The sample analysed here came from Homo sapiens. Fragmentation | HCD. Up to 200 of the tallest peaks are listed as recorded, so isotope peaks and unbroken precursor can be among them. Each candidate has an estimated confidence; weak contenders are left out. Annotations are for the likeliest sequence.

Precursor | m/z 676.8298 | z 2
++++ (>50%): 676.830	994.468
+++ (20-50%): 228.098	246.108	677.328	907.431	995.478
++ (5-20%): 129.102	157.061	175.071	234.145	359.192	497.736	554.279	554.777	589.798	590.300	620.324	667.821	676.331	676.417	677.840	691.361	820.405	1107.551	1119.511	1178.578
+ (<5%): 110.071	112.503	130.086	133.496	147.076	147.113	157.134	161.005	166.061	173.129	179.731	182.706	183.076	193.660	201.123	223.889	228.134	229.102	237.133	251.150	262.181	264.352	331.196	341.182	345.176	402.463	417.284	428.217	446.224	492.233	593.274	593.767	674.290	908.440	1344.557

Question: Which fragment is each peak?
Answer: y1 +K 147.113 | y2 +S 234.145 | y4 +EE 492.233 | y5 +K 620.324 | y6 +A 691.361 | y7 +E 820.405 | y8 +S 907.431 | y9 +S 994.468 | y9++ 497.736 | y10 +L 1107.551 | y10++ 554.279 | y11 +A 1178.578 | y11++ 589.798 | b2 +SS 175.071 | b3 +A 246.108 | b4 +L 359.192 | b5 +S 446.224 | b11 1119.511 | y1-H2O 129.102 | y1-NH3 130.086 | y3-H2O 345.176 | b2-H2O 157.061 | b3-H2O 228.098 | b4-H2O 341.182 | b5-H2O 428.217 | a2 147.076 | a4 331.196 | parent-H2O++ 667.821 | parent++ 676.830 | int LS-CO 173.129 | int LS 201.123 | b3-H2O iso1 229.102 | y10++ iso1 554.777 | y11++ iso1 590.300 | parent++ iso1 677.328 | y8 iso1 908.440 | y9 iso1 995.478

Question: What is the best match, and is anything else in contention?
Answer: SSALSSEAKEESK (confidence 99%)

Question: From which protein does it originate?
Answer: THO complex subunit 6 (THOC6, Q86W42), residues 54 to 66.

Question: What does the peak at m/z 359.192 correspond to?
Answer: The ion at m/z 359.192 is b4, corresponding to the first 4 residues (SSAL), charge 1+.

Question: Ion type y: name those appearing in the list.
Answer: y1, y2, y4, y5, y6, y7, y8, y9, y10 and y11.

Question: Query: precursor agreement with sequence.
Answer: Taking 676.8306 as the calculated m/z, the error equals -1.2 ppm.